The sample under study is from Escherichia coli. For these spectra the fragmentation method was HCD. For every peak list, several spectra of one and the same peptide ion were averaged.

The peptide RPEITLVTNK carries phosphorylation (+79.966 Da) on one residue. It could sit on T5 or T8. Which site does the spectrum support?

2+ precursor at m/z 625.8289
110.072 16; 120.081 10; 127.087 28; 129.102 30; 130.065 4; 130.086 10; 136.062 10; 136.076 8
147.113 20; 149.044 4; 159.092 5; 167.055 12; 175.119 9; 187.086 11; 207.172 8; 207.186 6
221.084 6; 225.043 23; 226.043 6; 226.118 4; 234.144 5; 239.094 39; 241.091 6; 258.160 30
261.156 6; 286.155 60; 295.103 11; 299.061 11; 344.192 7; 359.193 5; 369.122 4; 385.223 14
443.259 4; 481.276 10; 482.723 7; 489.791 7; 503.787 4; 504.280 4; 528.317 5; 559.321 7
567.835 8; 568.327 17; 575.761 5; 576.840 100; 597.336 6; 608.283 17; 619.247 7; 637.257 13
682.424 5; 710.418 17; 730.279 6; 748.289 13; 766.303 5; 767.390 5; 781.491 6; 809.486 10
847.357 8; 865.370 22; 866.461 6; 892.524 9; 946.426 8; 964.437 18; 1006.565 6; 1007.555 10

The residue carrying it is T8: RPEITLVT(+79.97)NK. b5+ at 597.336, b6+ at 710.418 and b7+ at 809.486: consistent with T8, not with T5.

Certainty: near certain
Identified fragments:
| m/z | ion |
|---|---|
| 147.113 | y1+ |
| 261.156 | y2+ |
| 597.336 | b5+ |
| 710.418 | b6+ |
| 809.486 | b7+ |
| 129.102 | y1-H2O+ |
| 130.086 | y1-NH3+ |
| 344.192 | y3-H3PO4+ |
| 443.259 | y4-H3PO4+ |
| 892.524 | b8-H3PO4+ |
| 1006.565 | b9-H3PO4+ |
| 503.787 | b9-H3PO4++ |
| 682.424 | a6+ |
| 781.491 | a7+ |
| 576.840 | parent-H3PO4++ |
| 504.280 | b9-H3PO4++ 13C |